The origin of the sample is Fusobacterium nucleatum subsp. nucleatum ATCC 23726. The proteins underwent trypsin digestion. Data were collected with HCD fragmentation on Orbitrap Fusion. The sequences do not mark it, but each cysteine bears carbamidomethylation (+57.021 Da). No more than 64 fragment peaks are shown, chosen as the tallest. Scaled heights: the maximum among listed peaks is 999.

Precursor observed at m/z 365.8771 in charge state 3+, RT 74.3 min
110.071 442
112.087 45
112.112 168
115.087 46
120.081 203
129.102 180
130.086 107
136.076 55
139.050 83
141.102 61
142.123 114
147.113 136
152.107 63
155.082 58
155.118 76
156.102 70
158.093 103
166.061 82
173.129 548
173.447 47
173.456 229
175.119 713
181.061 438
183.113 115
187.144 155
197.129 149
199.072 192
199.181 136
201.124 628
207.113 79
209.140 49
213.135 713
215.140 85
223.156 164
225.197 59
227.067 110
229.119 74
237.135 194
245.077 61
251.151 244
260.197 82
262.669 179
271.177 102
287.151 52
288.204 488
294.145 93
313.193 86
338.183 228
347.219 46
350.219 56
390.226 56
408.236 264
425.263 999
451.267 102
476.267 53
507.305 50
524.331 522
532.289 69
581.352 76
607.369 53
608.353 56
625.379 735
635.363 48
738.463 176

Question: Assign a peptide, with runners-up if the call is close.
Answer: EDILTVHLR
Confidence in the match: 99%

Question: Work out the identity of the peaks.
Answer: 175.119 = y1+, 288.204 = y2+, 425.263 = y3+, 213.135 = y3++, 524.331 = y4+, 262.669 = y4++, 625.379 = y5+, 313.193 = y5++, 738.463 = y6+, 245.077 = b2+, 158.093 = y1-NH3+, 271.177 = y2-NH3+, 408.236 = y3-NH3+, 507.305 = y4-NH3+, 607.369 = y5-H2O+, 608.353 = y5-NH3+, 227.067 = b2-H2O+, 173.129 = int(TV-CO), 183.113 = int(TV-H2O), 187.144 = int(LT-CO), 197.129 = int(LT-H2O), 201.124 = int(TV), 209.140 = int(VH-CO), 215.140 = int(LT), 223.156 = int(HL-CO), 229.119 = int(DI), 237.135 = int(VH), 251.151 = int(HL), 338.183 = int(TVH), 350.219 = int(VHL), 451.267 = int(LTVH), 110.071 = imm(H), 112.087 = imm(R-NH3)

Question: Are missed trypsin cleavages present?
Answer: Zero missed sites.

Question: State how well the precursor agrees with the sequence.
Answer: +1.0 ppm, based on a calculated m/z of 365.8767.